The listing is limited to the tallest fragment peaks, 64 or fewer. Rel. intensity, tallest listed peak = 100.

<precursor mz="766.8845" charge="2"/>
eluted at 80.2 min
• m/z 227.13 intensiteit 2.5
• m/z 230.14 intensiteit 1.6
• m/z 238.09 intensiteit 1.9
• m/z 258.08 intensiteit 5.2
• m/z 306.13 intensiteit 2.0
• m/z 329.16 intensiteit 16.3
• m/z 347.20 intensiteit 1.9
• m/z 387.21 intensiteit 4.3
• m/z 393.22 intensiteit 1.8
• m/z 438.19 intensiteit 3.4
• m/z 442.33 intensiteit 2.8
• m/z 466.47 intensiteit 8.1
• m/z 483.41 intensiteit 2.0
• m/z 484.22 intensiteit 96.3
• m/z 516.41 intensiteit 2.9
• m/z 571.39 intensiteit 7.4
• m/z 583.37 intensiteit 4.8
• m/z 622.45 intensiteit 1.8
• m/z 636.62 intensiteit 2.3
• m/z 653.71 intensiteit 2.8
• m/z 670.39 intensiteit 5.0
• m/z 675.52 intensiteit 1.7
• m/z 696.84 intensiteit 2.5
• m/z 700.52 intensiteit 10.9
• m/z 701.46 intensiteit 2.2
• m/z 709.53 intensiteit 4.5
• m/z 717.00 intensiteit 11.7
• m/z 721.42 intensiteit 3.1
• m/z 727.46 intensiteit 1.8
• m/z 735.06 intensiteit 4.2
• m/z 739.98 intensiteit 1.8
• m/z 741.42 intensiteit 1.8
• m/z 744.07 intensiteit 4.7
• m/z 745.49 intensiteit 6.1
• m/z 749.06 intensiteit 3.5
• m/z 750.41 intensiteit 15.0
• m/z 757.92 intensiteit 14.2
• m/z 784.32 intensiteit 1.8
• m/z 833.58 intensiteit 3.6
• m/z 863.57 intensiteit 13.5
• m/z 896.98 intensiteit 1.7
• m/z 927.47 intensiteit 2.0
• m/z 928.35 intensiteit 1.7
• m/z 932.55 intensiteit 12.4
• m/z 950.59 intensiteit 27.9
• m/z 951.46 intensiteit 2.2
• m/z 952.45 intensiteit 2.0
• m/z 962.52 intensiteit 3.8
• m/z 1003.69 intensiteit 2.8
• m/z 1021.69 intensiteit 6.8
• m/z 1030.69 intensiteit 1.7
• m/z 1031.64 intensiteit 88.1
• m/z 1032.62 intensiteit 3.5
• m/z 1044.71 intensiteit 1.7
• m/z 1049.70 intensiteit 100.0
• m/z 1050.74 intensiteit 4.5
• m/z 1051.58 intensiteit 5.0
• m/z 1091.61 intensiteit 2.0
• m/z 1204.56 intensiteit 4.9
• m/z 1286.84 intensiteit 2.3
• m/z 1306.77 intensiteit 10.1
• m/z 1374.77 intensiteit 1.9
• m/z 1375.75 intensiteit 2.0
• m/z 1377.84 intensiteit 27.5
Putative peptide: [TMT6plex]-VLEEYSVPC[Carbamidomethyl]AH (0.99)
Formula: C65[13C]4H106N15[15N]O21S | Calculated monoisotopic mass: 1531.7544 Da | Error: +0.1 ppm | Bonds covered: 10 of 10 | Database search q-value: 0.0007 | Protein match: tRNA (34-2'-O)-methyltransferase regulator WDR6 (WDR6, Q9NNW5) | Residues: 1034-1044 | Peptide ends: one end was not made by the enzyme | Stretches of unproven order: none
Fragment annotation:
227.13	y2
329.16	b1
387.21	y3
442.33	b2
484.22	y4
571.39	b3
583.37	y5
670.39	y6
700.52	b4
701.46	b4 iso1
757.92	precursor-H2O(2+)
833.58	y7
863.57	b5
932.55	b6-H2O
950.59	b6
951.46	b6 iso1
962.52	y8
1021.69	a7
1031.64	b7-H2O
1032.62	b7-H2O iso1
1049.70	b7
1050.74	b7 iso1
1204.56	y10
1306.77	b9
1377.84	b10

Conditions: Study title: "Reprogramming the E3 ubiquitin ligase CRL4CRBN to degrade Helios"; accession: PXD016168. Taxonomy: Homo sapiens. Recorded for this sample: run type: fraction series; strain: Jurkat; material: cells; health: T-cell acute lymphoblastic leukemia cell line; time: 4 hours; tmt channels: vehicle (DMSO) x3, ALV1 1 µM, ALV2 1 µM; fraction: 17. The protease used was trypsin. Fragmentation was carried out by CID, with Orbitrap Fusion Lumos as the instrument. Fragment tolerance: 0.5 m/z.